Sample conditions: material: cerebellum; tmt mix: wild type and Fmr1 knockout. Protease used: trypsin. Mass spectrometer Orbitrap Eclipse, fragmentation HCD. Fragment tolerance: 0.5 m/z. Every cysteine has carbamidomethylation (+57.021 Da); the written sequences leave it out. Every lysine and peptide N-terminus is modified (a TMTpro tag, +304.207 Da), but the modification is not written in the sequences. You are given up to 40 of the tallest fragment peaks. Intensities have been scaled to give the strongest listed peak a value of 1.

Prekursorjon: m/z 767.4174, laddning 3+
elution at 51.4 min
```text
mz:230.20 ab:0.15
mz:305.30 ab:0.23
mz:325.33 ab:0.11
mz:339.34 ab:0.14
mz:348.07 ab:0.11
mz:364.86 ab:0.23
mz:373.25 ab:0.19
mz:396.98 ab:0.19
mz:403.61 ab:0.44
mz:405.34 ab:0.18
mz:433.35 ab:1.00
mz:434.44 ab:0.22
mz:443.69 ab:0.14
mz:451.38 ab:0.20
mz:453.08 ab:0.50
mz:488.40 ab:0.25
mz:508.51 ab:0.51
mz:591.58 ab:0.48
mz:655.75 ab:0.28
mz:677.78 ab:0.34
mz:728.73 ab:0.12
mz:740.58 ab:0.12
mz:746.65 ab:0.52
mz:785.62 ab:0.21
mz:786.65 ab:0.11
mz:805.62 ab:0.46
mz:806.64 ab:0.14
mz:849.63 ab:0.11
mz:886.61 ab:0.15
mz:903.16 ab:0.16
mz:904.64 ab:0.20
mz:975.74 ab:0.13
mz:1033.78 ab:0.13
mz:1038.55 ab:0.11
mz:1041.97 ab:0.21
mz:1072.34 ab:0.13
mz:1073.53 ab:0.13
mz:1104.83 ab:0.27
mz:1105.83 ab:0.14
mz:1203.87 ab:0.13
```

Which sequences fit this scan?
* QPFQVAEVFTGHM[Oxidation]GK (prob. 99%)

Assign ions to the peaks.
m/z 396.98: y4++
m/z 403.61: b4++
m/z 405.34: a1
m/z 433.35: b1
m/z 434.44: b1 isotope
m/z 451.38: y1
m/z 453.08: b5++
m/z 508.51: y2
m/z 655.75: y3
m/z 677.78: b3
m/z 805.62: b4
m/z 806.64: b4 isotope
m/z 849.63: y5
m/z 904.64: b5
m/z 975.74: b6
m/z 1104.83: b7
m/z 1105.83: b7 isotope
m/z 1203.87: b8

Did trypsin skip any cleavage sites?
Zero missed sites.

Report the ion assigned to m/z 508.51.
The identity of the m/z 508.51 peak is y2: the last 2 residues (GK), charge 1+.